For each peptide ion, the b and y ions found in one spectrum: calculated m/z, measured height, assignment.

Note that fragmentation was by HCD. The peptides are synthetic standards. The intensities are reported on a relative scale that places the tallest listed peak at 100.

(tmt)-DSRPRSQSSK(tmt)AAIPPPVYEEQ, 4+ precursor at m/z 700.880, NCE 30
147.076 <41> = y1
276.119 <10> = y2
345.197 <11> = b1
405.162 <2> = y3
553.649 <1> = b11³⁺
568.225 <4> = y4
577.328 <12> = b12³⁺
588.330 <1> = b3
615.023 <100> = b13³⁺
647.374 <40> = b14³⁺
679.725 <35> = b15³⁺
685.383 <5> = b4
712.076 <20> = b16³⁺
745.099 <92> = b17³⁺
764.346 <1> = y6
794.452 <2> = b10²⁺
799.453 <29> = b18³⁺
819.441 <2> = y20³⁺
829.454 <1> = y13²⁺
842.467 <32> = b19³⁺
861.399 <2> = y7
865.489 <5> = b12²⁺
885.482 <17> = b20³⁺
922.031 <16> = b13²⁺
958.452 <6> = y8
970.558 <2> = b14²⁺
1117.145 <5> = b17²⁺

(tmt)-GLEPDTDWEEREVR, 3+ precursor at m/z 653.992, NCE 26
175.119 <22> = y1
274.187 <67> = y2
280.169 <22> = y4²⁺
344.690 <22> = y5²⁺
502.251 <100> = y7²⁺
529.318 <33> = b3
610.289 <78> = y9²⁺
716.329 <22> = y11²⁺
741.398 <33> = b5
843.894 <44> = b12²⁺
957.473 <22> = b7

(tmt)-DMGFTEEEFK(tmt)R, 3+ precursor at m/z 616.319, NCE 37
175.119 <100> = y1
266.692 <9> = y2²⁺
340.226 <46> = y3²⁺
345.197 <67> = b1
404.748 <71> = y4²⁺
469.269 <65> = y5²⁺
476.238 <23> = b2
533.259 <59> = b3
533.790 <10> = y6²⁺
584.314 <23> = y7²⁺
679.445 <10> = y3
680.328 <62> = b4
686.359 <33> = y9²⁺
751.879 <88> = y10²⁺
781.375 <34> = b5
808.488 <11> = y4
836.918 <60> = b10²⁺
910.418 <48> = b6
937.530 <11> = y5
1039.460 <36> = b7
1066.573 <9> = y6
1167.621 <13> = y7
1168.503 <19> = b8

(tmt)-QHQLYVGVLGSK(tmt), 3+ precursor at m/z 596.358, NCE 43
248.147 <5> = b2²⁺
312.177 <100> = b3²⁺
358.229 <12> = b1
368.719 <38> = b4²⁺
376.276 <10> = y1
450.250 <8> = b5²⁺
463.308 <8> = y2
495.288 <35> = b2
520.329 <31> = y3
528.295 <2> = b7²⁺
623.346 <16> = b3
633.413 <14> = y4
732.482 <1> = y5
736.430 <8> = b4
789.503 <6> = y6
888.572 <1> = y7
899.494 <2> = b5
1055.583 <1> = b7

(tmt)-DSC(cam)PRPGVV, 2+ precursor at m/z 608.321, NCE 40
118.086 <5> = y1
217.155 <6> = y2
345.197 <43> = b1
371.229 <35> = y4
423.210 <55> = b5²⁺
432.229 <25> = b2
500.248 <11> = b7²⁺
549.782 <13> = b8²⁺
592.260 <95> = b3
624.383 <32> = y6
689.313 <7> = b4
784.413 <8> = y7
871.445 <100> = y8

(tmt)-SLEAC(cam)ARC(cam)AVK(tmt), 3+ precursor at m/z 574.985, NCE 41
317.202 <37> = b1
376.276 <95> = y1
430.286 <32> = b2
467.279 <12> = y6²⁺
475.344 <54> = y2
509.271 <22> = b7²⁺
546.381 <61> = y3
559.329 <100> = b3
582.813 <48> = y8²⁺
589.286 <9> = b8²⁺
624.805 <15> = b9²⁺
630.366 <74> = b4
647.334 <12> = y9²⁺
674.339 <8> = b10²⁺
703.876 <19> = y10²⁺
706.412 <75> = y4
790.397 <44> = b5
861.434 <27> = b6
1248.603 <9> = b9

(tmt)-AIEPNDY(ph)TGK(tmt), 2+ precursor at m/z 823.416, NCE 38
301.207 <100> = b1
376.276 <19> = y1
414.291 <64> = b2
433.297 <27> = y2
534.345 <15> = y3
543.334 <85> = b3
552.252 <6> = y7²⁺
640.387 <2> = b4
754.430 <4> = b5
777.375 <17> = y4
869.457 <15> = b6
892.401 <5> = y5
1006.444 <4> = y6
1103.497 <28> = y7
1112.486 <1> = b7
1232.540 <2> = y8
1270.555 <1> = b9
1345.624 <3> = y9

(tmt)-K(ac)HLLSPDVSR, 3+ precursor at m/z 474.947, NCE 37
175.119 <15> = y1
262.151 <6> = y2
269.171 <100> = b2²⁺
287.153 <22> = y5²⁺
325.713 <34> = b3²⁺
330.669 <3> = y6²⁺
361.219 <41> = y3
382.255 <3> = b4²⁺
400.276 <29> = b1
425.771 <4> = b5²⁺
476.246 <13> = y4
537.335 <68> = b2
573.299 <27> = y5
650.419 <10> = b3
660.331 <27> = y6
763.503 <1> = b4
773.415 <13> = y7
886.499 <1> = y8

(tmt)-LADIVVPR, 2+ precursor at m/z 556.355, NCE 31
175.119 <12> = y1
272.172 <21> = y2
343.254 <16> = b1
371.240 <8> = y3
414.291 <9> = b2
470.309 <5> = y4
529.318 <93> = b3
583.393 <100> = y5
642.402 <27> = b4
698.420 <9> = y6
741.471 <48> = b5
769.457 <24> = y7
840.539 <47> = b6
937.592 <5> = b7

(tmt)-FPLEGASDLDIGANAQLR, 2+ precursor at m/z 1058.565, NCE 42
175.119 <50> = y1
288.203 <10> = y2
377.239 <100> = b1
416.262 <7> = y3
474.291 <14> = b2
487.299 <11> = y4
587.375 <12> = b3
601.342 <5> = y5
672.379 <4> = y6
716.418 <13> = b4
729.400 <14> = y7
765.381 <2> = y15²⁺
773.440 <8> = b5
842.484 <77> = y8
844.477 <6> = b6
931.509 <2> = b7
957.511 <6> = y9
1046.536 <9> = b8
1070.595 <24> = y10
1159.620 <1> = b9
1185.622 <3> = y11
1272.654 <4> = y12
1274.647 <8> = b10
1343.691 <2> = y13
1400.713 <7> = y14
1529.755 <2> = y15

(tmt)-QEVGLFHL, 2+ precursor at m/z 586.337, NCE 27
269.161 <7> = y2
358.229 <1> = b1
416.229 <1> = y3
487.271 <1> = b2
520.790 <11> = b7²⁺
529.313 <1> = y4
586.335 <100> = y5
643.361 <1> = b4
685.403 <1> = y6
756.445 <4> = b5
814.446 <1> = y7
903.514 <8> = b6

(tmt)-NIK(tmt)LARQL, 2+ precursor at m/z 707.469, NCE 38
344.213 <41> = b1
416.262 <8> = y3
457.297 <19> = b2
464.323 <24> = b4²⁺
479.324 <7> = y6²⁺
487.299 <19> = y4
499.842 <14> = b5²⁺
535.866 <12> = y7²⁺
577.892 <100> = b6²⁺
600.383 <15> = y5
641.922 <26> = b7²⁺
814.555 <13> = b3
927.639 <11> = b4
957.641 <26> = y6
998.676 <11> = b5
1070.725 <13> = y7

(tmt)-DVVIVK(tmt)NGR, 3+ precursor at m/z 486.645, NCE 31
175.119 <100> = y1
232.140 <10> = y2
345.197 <31> = b1
346.183 <14> = y3
444.266 <17> = b2
507.835 <21> = y7²⁺
543.334 <62> = b3
556.876 <59> = b6²⁺
557.369 <76> = y8²⁺
613.897 <28> = b7²⁺
642.408 <59> = b8²⁺
656.418 <48> = b4
802.510 <10> = y5
915.594 <10> = y6